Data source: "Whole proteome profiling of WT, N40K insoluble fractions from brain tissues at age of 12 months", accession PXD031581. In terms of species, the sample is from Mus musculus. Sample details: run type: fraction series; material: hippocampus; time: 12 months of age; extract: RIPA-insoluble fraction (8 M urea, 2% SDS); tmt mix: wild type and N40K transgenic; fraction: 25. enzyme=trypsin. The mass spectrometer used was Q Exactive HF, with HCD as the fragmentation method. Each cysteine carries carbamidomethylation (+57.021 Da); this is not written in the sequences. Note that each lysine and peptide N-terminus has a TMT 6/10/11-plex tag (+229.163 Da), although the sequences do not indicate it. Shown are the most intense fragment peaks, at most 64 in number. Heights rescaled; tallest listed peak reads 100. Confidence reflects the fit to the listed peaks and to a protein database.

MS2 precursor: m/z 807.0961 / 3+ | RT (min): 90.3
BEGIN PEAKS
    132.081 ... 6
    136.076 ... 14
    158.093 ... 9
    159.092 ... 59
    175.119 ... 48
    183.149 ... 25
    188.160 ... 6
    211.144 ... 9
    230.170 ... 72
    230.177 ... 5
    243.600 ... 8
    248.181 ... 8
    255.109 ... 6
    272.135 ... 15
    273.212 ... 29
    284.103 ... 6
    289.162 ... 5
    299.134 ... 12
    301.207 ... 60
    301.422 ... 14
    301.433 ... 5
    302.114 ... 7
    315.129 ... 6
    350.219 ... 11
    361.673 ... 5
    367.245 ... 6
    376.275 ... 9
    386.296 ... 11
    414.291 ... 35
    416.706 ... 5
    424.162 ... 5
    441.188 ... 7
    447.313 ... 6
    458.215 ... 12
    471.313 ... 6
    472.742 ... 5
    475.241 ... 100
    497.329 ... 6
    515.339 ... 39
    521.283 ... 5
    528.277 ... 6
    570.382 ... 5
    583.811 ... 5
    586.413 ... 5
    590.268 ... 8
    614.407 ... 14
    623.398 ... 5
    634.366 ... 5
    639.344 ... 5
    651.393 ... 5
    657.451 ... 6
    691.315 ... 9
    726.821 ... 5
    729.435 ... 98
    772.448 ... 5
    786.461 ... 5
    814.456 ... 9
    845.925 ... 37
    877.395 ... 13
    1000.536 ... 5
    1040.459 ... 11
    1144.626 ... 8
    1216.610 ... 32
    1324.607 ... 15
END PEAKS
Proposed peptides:
#1 AITVDPIRGNLYWTDWNR | 0.99
Calculated monoisotopic mass: 2418.2647 Da | Precursor error: +0.7 ppm | Explained intensity: 75% | Bond coverage: 13 of 17 | Observed mass: 2418.266 Da | Order not fixed by the main ion series: P6-R8, G9-L11
Fragment assignments: Y immonium at 136.08, y1-NH3 at 158.09, W immonium at 159.09, y1 at 175.12, internal PI-CO at 183.15, internal PI at 211.14, cleaved tag at 230.17, y2-NH3 at 272.14, a1 at 273.21, y2 at 289.16, b1 at 301.21, internal DW at 302.11, internal PIR at 367.25, a2 at 386.30, b2 at 414.29, y3-NH3 at 458.22, y3 at 475.24, b3-H2O at 497.33, b3 at 515.34, a4 at 586.41, y4 at 590.27, b4 at 614.41, internal PIRGNL at 651.39, y5 at 691.32, b5 at 729.44, y13++ at 845.93, y6 at 877.40, y7 at 1040.46, y10 at 1324.61